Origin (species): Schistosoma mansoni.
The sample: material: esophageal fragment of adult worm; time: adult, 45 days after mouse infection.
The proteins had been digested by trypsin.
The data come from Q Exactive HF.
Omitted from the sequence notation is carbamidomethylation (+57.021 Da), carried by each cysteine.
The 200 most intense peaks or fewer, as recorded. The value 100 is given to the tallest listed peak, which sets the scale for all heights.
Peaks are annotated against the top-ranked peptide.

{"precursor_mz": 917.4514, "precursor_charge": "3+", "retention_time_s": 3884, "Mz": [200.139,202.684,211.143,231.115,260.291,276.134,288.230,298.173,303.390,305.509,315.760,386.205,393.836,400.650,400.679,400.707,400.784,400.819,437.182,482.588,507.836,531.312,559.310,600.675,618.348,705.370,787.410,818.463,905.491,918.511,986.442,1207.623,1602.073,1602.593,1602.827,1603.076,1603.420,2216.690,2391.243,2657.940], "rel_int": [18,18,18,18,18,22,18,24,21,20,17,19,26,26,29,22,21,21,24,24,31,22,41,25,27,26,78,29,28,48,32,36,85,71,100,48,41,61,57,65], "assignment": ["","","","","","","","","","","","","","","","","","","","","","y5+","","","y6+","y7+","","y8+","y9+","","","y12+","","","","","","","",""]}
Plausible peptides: {"SGNSNDTPVFQVSPISSQSLSSPLSSK": "60%", "other": "40%"}